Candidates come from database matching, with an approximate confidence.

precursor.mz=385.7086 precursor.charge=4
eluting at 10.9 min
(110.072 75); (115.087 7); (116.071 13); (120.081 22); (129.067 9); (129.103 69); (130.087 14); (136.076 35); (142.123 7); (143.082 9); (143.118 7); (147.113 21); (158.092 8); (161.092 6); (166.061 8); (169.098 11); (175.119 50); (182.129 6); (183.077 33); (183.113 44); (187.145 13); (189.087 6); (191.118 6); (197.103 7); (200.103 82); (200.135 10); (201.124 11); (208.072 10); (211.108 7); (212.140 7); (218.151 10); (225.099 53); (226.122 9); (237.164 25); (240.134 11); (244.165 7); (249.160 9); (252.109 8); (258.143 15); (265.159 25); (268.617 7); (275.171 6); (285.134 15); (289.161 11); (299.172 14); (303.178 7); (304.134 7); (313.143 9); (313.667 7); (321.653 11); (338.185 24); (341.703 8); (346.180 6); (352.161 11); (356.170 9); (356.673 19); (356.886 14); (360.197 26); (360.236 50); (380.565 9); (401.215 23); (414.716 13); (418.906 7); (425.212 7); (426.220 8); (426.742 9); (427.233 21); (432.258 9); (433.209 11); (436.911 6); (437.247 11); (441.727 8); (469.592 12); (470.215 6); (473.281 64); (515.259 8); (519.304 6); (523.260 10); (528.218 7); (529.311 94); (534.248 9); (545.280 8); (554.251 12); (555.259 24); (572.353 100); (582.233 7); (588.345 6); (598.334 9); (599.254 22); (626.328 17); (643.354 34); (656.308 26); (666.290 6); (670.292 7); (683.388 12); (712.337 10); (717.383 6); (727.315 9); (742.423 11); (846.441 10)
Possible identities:
1. SHIIDKEEDIGKR, probability 99%
Modified residues: none; Molecular formula: C65H110N20O23; Error: +0.0 ppm; Backbone bonds with an ion: 9 of 12; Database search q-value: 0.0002; From protein: Calcium-independent phospholipase A2-gamma (PNPLA8, Q9NP80); Position in protein: 175-187; Organism: Homo sapiens; Neutral mass: 1538.805 Da; Order not fixed by the main ion series: S1-H2, D5-K6, G11-K12
Fragment assignments: 175.119 = y1, 360.236 = y3, 237.164 = y4²⁺, 588.345 = y5, 717.383 = y6, 846.441 = y7, 545.280 = y9²⁺, 225.099 = b2, 338.185 = b3, 534.248 = b9²⁺, 158.092 = y1-NH3, 414.716 = y7-H2O²⁺, 197.103 = a2, 110.072 = immonium H
Probable second peptide in the scan: AFHNEAQVNPERK/4 at m/z 385.70, with 147.113 = y1, 356.170 = b3, 432.258 = y3, 470.215 = b4, 529.311 = y4, 599.254 = b5, 643.354 = y5, 670.292 = b6, 742.423 = y6

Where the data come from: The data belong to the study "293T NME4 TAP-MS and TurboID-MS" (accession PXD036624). In terms of species, the sample is from Homo sapiens. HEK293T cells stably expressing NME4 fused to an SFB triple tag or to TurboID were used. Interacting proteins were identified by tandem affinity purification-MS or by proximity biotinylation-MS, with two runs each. Conditions of this sample: strain: HEK293T; material: cells; treatment: bait: NME4. Protease for the digest: trypsin. Spectra were acquired by HCD fragmentation; the instrument was Q Exactive HF.